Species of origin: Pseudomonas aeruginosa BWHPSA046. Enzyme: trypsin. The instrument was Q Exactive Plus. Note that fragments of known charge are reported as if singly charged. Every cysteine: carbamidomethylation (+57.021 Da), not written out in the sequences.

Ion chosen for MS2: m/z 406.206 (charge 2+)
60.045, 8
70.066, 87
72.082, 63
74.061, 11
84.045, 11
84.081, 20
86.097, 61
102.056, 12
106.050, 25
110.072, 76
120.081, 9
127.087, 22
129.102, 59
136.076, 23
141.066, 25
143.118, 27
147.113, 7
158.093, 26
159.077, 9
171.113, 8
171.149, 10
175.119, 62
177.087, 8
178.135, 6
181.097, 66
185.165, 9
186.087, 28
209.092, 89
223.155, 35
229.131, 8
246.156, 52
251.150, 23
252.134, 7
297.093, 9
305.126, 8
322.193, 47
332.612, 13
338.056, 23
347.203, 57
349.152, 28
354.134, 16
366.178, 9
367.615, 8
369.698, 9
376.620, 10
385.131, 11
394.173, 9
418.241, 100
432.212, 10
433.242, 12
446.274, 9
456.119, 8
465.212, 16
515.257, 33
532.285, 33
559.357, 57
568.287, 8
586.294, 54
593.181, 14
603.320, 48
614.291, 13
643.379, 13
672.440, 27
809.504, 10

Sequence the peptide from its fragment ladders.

The 2+ precursor at m/z 406.206 corresponds to a neutral mass of 810.397 Da.

The y series goes from the C-terminus, and its starting value is water plus a proton (19.018):
y1 175.119: +156.101 = R
y2 246.156: +71.037 = A
y3 347.203: +101.047 = T
y4 418.241: +71.038 = A
y5 532.285: +114.044 = N
y6 603.320: +71.035 = A
From the last y ion to the whole peptide (MH+): 208.08 = a gap (could be A + H, in either order)

b ions read from the N-terminal end; the starting point is a proton (1.007):
b2 209.092: +208.085 = a gap (could be A + H, in either order)
b4 394.173: +185.081 = a gap (could be A + N, or G + Q, in either order)
b5 465.212: +71.039 = A
Beyond the last b ion, up to the whole peptide (MH+, less water): 328.18 = a gap (residues unknown)

Putting the steps together: <gap 208.085>ANATAR. This is not a full sequence.

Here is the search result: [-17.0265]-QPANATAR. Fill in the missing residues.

208.085 Da is [-17.0265]-QP, whose residues add up to 208.085.
Its calculated mass is 810.398 Da, and the precursor gives 810.397.

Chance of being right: 0.99
Matched peaks: y_4 at 418.241, b_2 at 209.092, immonium P at 70.066, a_2 at 181.097, y_1 at 175.119, y_3 at 347.203, y_6-NH3 at 586.294, y_2 at 246.156, y_6 at 603.320, y_5 at 532.285, y_5-NH3 at 515.257, internal AN at 186.087, y_1-NH3 at 158.093, b_5 at 465.212, a_1 at 84.045, immonium T at 74.061, a_4 at 366.178, b_4 at 394.173, y_2-NH3 at 229.131, a_3 at 252.134